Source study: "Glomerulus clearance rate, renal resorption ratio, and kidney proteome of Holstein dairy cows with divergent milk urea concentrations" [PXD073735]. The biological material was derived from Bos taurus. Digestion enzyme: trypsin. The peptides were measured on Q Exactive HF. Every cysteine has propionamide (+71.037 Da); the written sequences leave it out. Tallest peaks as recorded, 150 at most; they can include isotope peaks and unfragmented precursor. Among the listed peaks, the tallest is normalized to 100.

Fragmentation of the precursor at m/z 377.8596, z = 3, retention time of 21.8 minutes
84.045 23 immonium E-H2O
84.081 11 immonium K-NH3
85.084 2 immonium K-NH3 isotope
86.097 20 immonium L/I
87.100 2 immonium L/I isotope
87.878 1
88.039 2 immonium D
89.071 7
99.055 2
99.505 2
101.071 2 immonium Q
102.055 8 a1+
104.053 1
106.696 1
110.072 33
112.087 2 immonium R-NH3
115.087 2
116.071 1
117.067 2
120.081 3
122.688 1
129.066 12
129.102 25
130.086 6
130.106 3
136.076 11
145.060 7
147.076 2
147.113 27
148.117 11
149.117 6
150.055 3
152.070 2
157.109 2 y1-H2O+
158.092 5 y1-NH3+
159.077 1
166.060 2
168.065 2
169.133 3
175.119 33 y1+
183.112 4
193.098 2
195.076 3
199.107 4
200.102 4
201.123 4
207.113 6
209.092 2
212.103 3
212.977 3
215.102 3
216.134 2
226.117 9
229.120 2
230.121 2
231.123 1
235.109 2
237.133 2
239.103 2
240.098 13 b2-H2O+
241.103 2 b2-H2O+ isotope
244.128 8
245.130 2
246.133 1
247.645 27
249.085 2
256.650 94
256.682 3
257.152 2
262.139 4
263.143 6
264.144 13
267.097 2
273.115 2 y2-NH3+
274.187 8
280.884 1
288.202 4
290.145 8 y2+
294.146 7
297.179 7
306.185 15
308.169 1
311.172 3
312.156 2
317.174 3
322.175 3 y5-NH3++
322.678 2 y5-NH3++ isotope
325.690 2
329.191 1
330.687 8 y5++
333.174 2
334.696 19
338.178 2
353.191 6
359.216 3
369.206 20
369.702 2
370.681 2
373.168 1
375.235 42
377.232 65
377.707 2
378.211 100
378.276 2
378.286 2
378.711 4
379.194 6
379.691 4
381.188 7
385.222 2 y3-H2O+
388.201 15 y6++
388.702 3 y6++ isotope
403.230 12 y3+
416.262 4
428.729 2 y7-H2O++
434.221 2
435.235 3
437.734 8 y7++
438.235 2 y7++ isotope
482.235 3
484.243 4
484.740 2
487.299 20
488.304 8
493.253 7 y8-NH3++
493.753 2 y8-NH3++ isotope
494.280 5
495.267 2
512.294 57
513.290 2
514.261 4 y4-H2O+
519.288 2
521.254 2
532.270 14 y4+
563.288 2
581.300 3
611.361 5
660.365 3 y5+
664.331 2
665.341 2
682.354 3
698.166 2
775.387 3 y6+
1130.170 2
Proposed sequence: EQVDKELDR
ID confidence: secure, 99%
Bonds covered: 7 of 8
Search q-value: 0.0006